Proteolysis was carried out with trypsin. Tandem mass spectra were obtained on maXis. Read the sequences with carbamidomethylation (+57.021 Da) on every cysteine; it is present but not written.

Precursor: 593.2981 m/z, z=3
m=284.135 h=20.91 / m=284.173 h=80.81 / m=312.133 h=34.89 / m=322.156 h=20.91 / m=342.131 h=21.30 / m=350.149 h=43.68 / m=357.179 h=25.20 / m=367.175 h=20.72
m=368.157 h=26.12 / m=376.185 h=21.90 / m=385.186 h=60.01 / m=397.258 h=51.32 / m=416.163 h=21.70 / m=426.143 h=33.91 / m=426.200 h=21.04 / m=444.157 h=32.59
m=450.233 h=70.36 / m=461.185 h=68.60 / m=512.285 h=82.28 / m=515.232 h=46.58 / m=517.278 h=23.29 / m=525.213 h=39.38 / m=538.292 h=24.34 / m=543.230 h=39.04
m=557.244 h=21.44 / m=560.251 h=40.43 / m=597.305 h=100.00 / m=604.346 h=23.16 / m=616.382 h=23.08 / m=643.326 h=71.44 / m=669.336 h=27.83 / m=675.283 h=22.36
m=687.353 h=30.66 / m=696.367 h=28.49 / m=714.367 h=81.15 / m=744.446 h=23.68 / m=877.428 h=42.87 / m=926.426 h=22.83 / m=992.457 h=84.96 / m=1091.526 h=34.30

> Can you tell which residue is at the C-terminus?
Lysine, symbol K.

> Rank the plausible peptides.
LLGGTNMVDYAMDIHK (near certain)

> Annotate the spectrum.
284.173 is y2, 397.258 is y3, 512.285 is y4, 643.326 is y5, 669.336 is b7-18, 687.353 is b7, 714.367 is y6, 877.428 is y7, 992.457 is y8, 1091.526 is y9

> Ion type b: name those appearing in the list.
b7.